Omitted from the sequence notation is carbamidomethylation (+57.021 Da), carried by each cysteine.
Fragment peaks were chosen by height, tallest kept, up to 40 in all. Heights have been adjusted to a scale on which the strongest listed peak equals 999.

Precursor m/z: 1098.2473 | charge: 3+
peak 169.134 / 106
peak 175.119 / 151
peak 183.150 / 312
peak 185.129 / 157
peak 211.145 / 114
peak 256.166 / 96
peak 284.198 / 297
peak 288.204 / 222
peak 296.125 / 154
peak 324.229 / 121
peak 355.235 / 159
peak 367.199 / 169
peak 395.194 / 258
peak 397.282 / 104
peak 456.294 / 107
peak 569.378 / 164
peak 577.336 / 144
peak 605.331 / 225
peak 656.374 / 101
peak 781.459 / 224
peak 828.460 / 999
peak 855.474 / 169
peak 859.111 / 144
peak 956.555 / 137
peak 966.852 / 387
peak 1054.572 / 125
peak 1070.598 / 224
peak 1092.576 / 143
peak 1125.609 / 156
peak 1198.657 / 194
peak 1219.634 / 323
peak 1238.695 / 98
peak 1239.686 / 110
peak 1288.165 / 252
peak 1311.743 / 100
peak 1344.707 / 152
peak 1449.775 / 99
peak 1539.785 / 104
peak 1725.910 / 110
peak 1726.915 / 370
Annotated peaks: y1 = 175.12 | internal-PI-CO = 183.15 | internal-PI = 211.15 | internal-AAL = 256.17 | y2 = 288.20 | b3 = 296.13 | internal-PIL = 324.23 | a4 = 367.20 | b4 = 395.19 | a6 = 577.34 | b6 = 605.33 | y11++ = 656.37 | y7 = 828.46 | b8 = 855.47 | y8 = 956.56 | b11 = 1054.57 | y9 = 1070.60 | precursor-NH3+++ = 1092.58 | b12 = 1125.61 | y10 = 1198.66 | y23++ = 1219.63 | b13 = 1238.70 | y24++ = 1288.17 | y11 = 1311.74 | y25++ = 1344.71 | y27++ = 1449.78 | b16 = 1539.79
Matches:
  [Gln->pyro-Glu]-QSPVPILHGAAALADDLAEELQNKPLNSEIR (99%)
Modifications: cyclisation to pyroglutamate on the N-terminus | Matched intensity: 69% | From protein: MAGUK p55 subfamily member 7 (MPP7, Q5T2T1) | Organism: Homo sapiens
Looks chimeric with: ALVLAPEFLESLEPDLPALR [z=2] - b2 = 185.13 | b3 = 284.20 | b4 = 397.28 | y4 = 456.29 | y5 = 569.38 | y7 = 781.46 | y15 = 1725.91

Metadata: Material from Homo sapiens was analysed. Sample details: material: bladder tissue; method: LC-MS/MS, Q Exactive HF. The protein sample was treated with trypsin for digestion. These are HCD spectra.